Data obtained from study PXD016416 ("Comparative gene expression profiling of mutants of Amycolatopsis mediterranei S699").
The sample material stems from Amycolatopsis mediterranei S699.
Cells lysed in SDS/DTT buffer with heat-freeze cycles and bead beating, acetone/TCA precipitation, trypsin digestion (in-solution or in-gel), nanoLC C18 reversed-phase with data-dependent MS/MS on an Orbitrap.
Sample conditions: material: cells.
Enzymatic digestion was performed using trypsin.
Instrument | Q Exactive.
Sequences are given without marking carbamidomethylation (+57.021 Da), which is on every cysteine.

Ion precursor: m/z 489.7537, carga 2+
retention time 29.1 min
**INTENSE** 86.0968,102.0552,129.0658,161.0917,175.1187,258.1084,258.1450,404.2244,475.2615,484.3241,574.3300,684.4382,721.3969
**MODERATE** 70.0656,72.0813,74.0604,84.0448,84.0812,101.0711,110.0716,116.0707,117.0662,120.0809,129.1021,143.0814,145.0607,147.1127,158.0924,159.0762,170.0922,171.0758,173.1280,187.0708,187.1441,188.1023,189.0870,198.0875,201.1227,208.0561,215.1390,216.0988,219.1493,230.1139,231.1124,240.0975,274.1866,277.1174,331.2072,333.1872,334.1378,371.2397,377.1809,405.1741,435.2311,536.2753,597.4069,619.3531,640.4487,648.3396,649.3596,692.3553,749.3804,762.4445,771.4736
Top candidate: AGEFVAAASR, probability 99%
PTMs: none; Molecular formula: C42H67N13O14; Calculated monoisotopic mass: 977.4930 Da; Error: -0.2 ppm; Cleavages seen: 7 of 9; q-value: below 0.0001; Taxon: Amycolatopsis mediterranei; Precursor neutral mass: 977.493 Da
Labelled peaks: 72.0813 is imm(V) | 84.0448 is imm(E-H2O) | 101.0711 is a2 | 102.0552 is imm(E) | 120.0809 is imm(F) | 129.0658 is b2 | 158.0924 is y1-NH3 | 175.1187 is y1 | 230.1139 is a3 | 240.0975 is b3-H2O | 258.1084 is b3 | 333.1872 is y3 | 334.1378 is int(GEF) | 377.1809 is a4 | 404.2244 is y4 | 405.1741 is b4 | 475.2615 is y5 | 574.3300 is y6 | 721.3969 is y7